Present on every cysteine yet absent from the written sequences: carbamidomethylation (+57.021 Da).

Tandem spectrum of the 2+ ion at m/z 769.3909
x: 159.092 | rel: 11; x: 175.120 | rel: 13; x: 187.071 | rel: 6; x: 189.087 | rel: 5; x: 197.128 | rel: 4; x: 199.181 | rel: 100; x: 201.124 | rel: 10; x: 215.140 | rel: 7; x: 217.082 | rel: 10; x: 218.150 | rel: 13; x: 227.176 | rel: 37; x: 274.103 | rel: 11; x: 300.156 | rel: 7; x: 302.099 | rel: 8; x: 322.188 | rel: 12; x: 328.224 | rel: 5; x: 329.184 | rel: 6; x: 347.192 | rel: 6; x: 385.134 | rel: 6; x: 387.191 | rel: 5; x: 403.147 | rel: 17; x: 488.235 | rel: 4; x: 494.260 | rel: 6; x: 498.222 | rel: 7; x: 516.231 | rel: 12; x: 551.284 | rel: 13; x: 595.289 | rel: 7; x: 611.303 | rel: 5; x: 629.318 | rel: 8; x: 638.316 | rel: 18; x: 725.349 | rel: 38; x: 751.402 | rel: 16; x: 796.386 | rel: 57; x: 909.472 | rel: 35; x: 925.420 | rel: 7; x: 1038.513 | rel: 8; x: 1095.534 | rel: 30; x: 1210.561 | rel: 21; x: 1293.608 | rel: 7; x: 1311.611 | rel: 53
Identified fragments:
m/z 218.150: y2 +AK
m/z 347.192: y3 +E
m/z 494.260: y4 +F
m/z 551.284: y5 +G
m/z 638.316: y6 +S
m/z 725.349: y7 +S
m/z 796.386: y8 +A
m/z 909.472: y9 +I
m/z 1038.513: y10 +E
m/z 1095.534: y11 +G
m/z 1210.561: y12 +D
m/z 1311.611: y13 +T
m/z 227.176: b2 +LI
m/z 328.224: b3 +T
m/z 629.318: b6 +DGE
m/z 201.124: y2-NH3
m/z 329.184: y3-H2O
m/z 1293.608: y13-H2O
m/z 611.303: b6-H2O
m/z 199.181: a2
m/z 187.071: internal-GE
m/z 189.087: internal-TD-CO
m/z 197.128: internal-IT-H2O
m/z 215.140: internal-IT
m/z 217.082: internal-TD
m/z 274.103: internal-TDG
m/z 300.156: internal-GEI
m/z 302.099: internal-DGE
m/z 387.191: internal-ITDG
m/z 403.147: internal-TDGE
Putative IDs:
  LITDGEIASSGFEAK - almost certain, 99%
Modifications: none
Precursor mass error: +0.1 ppm
Share of listed intensity explained: 85%
Bond coverage: 12 of 14
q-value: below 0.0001
Measured neutral mass: 1536.767 Da
Order taken from the database: A14-K15

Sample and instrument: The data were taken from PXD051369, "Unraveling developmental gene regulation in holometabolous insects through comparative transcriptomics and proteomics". Species of origin: Bombyx mori. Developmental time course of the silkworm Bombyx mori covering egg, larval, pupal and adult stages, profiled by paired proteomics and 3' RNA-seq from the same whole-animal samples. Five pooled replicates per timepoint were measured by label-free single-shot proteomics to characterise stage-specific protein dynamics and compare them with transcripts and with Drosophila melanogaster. Sample conditions: material: whole animal; time: pupa, day 3 post-pupation; stage: pupa. Digestion: trypsin. Instrument used: Orbitrap Exploris 480. Fragmentation used: HCD.